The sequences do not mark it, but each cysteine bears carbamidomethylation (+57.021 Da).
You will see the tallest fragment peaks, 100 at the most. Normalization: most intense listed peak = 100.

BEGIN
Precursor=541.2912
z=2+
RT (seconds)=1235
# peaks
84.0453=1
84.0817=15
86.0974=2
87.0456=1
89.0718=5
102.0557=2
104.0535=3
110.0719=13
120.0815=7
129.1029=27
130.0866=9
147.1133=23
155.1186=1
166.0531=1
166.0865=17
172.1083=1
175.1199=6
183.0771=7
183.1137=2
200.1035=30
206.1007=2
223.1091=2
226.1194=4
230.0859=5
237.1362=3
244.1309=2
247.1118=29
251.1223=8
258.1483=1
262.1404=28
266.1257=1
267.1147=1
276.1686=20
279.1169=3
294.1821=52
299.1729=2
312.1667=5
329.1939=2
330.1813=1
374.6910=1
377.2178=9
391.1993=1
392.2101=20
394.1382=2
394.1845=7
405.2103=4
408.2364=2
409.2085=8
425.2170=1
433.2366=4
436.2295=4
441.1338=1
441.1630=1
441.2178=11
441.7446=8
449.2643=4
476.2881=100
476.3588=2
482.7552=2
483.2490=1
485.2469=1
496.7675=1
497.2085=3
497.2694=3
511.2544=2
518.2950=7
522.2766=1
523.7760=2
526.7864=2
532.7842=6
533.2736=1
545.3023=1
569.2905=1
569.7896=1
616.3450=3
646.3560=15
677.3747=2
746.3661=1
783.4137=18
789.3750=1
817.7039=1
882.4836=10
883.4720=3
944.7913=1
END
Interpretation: AQVHQLETR - almost certain
Molecular formula: C45H76N16O15 | Calculated mass: 1080.5676 Da | Precursor mass error: +0.2 ppm | Share of listed intensity explained: 29% | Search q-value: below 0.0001 | Protein match: Fibrinogen-like protein 1 (Fgl1, Q71KU9) | Species: Mus musculus | Order not fixed by the main ion series: A1-Q2
Fragment assignments: 175.1199 = y1 +R | 276.1686 = y2 +T | 405.2103 = y3 +E | 518.2950 = y4 +L | 646.3560 = y5 +Q | 783.4137 = y6 +H | 392.2101 = y6^2 | 882.4836 = y7 +V | 441.7446 = y7^2 | 200.1035 = b2 +AQ | 299.1729 = b3 +V | 436.2295 = b4 +H | 677.3747 = b6 +QL | 496.7675 = y8-H2O^2 | 183.0771 = b2-NH3 | 172.1083 = a2 | 408.2364 = a4 | 532.7842 = parent-NH3^2 | 84.0453 = imm E-H2O | 86.0974 = imm L/I | 102.0557 = imm E | 110.0719 = imm H

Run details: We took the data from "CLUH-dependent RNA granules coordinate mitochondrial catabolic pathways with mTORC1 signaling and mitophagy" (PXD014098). The sample material stems from Mus musculus. Sample details: material: primary hepatocytes; genotype: liver-specific Cluh knockout. Proteolysis was carried out with trypsin. Instrument used: Q Exactive. Fragmentation used: HCD.